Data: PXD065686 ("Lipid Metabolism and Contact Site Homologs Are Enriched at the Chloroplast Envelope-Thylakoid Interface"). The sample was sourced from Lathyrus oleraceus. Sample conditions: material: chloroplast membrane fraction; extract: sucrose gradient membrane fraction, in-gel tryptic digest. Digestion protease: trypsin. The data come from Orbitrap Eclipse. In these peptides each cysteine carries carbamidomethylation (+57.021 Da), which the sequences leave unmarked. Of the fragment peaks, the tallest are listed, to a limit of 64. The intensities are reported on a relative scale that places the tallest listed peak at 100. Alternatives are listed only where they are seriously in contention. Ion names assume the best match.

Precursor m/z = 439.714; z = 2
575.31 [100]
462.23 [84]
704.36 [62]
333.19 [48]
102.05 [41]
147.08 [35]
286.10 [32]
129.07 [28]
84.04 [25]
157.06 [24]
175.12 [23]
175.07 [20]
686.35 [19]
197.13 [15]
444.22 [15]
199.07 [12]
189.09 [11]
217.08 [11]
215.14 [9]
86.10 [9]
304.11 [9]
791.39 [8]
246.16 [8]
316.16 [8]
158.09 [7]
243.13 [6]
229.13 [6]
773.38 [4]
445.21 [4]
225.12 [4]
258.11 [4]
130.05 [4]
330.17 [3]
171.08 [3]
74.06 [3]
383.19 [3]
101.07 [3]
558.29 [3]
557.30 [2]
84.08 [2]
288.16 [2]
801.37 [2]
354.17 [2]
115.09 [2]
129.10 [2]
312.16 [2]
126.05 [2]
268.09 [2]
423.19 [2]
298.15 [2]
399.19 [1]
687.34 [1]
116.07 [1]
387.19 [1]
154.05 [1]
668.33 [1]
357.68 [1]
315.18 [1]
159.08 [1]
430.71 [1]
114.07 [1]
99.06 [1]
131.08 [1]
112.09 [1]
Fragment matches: 175.12 (y1 +R), 246.16 (y2 +A), 333.19 (y3 +S), 462.23 (y4 +E), 575.31 (y5 +L), 288.16 (y5 2+), 704.36 (y6 +E), 791.39 (y7 +S), 175.07 (b2 +SS), 304.11 (b3 +E), 158.09 (y1-NH3), 229.13 (y2-NH3), 315.18 (y3-H2O), 316.16 (y3-NH3), 444.22 (y4-H2O), 445.21 (y4-NH3), 557.30 (y5-H2O), 558.29 (y5-NH3), 686.35 (y6-H2O), 687.34 (y6-NH3), 773.38 (y7-H2O), 387.19 (y7-H2O 2+), 157.06 (b2-H2O), 286.10 (b3-H2O), 399.19 (b4-H2O), 147.08 (a2), 430.71 (p-H2O 2+), 131.08 (internal SA-CO), 159.08 (internal SA), 189.09 (internal SE-CO), 199.07 (internal SE-H2O), 215.14 (internal EL-CO), 217.08 (internal SE), 225.12 (internal EL-H2O), 243.13 (internal EL), 312.16 (internal SEL-H2O), 330.17 (internal SEL), 84.04 (Imm-E-H2O), 86.10 (Imm-L/I), 102.05 (Imm-E), 112.09 (Imm-R-NH3)
ID: SSELESAR
Match probability: 0.99
Elemental formula: C34H59N11O16; Share of listed intensity explained: 88%; Bonds covered: 7 of 7; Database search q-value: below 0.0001; From protein: Uncharacterized protein (KIW84_074098, A0A9D4VSV0); Location: 349-356; Stretches of unproven order: none